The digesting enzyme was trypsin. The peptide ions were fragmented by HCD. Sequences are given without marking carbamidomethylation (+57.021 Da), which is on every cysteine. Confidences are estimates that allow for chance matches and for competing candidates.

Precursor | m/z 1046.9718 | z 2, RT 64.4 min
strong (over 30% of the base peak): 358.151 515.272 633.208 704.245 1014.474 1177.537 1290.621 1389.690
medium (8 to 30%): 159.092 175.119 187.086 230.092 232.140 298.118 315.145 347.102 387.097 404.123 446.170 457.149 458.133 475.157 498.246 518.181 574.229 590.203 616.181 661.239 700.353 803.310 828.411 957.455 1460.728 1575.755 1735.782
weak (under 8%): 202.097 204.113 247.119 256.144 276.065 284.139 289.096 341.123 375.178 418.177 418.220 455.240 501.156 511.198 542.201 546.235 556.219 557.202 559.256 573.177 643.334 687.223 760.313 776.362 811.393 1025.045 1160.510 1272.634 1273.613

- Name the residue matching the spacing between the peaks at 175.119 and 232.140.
  Observed 57.021, residue mass 57.021, matched to glycine (G).

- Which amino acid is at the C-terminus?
  That is arginine (R).

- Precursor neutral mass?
  Using (m/z − 1.00728) × 2, the mass is 2091.929 Da.

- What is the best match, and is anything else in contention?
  {"[Carbamyl]-WQCDAVLYGEQGQPWGR": "99%"}

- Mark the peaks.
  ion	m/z
y11	1290.62
y4	515.27
y9	1014.47
y10	1177.54
b5	704.25
b2	358.15
y12	1389.69
b4	633.21
internal CDA	347.10
internal QCDA	475.16
internal QCD	404.12
y15	1735.78
y2	232.14
y6	700.35
y4-NH3	498.25
y7	828.41
W immonium	159.09
y14	1575.76
b1	230.09
y13	1460.73
y1	175.12
internal CDAV	446.17
b6	803.31
b3	518.18
b4-NH3	616.18
y8	957.46
internal PW	284.14
y10-NH3	1160.51
b2-NH3	341.12
internal QC	289.10
a1	202.10
internal CD	276.07
y5	643.33
b3-NH3	501.16
b5-NH3	687.22
internal PW-CO	256.14
y3	418.22

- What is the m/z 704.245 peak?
  m/z 704.245: b5, the first 5 residues (WQCDA), charge 1+.

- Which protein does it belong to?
  Integrin alpha-M (ITGAM, P11215), residues 503 to 519.

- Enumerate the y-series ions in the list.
  y1, y2, y3, y4, y5, y6, y7, y8, y9, y10, y11, y12, y13, y14 and y15.

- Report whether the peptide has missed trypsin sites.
  There are none.